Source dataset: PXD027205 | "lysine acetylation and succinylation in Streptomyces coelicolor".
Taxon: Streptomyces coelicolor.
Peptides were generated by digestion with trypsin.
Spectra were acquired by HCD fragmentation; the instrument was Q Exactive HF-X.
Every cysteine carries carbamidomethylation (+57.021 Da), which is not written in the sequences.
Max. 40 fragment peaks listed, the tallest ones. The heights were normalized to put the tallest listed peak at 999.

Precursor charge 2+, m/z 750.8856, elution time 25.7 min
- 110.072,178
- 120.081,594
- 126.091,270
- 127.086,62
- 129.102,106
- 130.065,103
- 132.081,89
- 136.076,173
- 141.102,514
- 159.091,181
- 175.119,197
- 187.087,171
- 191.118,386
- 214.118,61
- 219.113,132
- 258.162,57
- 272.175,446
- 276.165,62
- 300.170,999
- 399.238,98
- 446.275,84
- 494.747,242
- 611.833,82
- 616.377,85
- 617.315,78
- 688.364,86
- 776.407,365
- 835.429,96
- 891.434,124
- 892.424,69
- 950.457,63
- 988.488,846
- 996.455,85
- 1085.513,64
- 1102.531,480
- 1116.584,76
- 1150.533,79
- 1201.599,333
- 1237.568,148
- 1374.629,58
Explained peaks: 175.119 -> y1 | 276.165 -> y2 | 446.275 -> y3 | 616.377 -> y5 | 776.407 -> y6 | 891.434 -> y7 | 988.488 -> y8 | 494.747 -> y8^2 | 1102.531 -> y9 | 1201.599 -> y10 | 300.170 -> b2 | 399.238 -> b3 | 1085.513 -> y9-NH3 | 272.175 -> a2 | 214.118 -> internal-VN | 126.091 -> imm. K(ac)-NH3 | 159.091 -> imm. W
Best hit: LWVNPDCGLK[Acetyl]TR
Probability correct: 99%
Not ruled out: none close
Modifications: acetylation on K10
Molecular formula: C66H105N19O19S
Precursor mass error: +0.8 ppm
Intensity explained: 59%
Cleavages seen: 9 of 11
Neutral mass: 1499.757 Da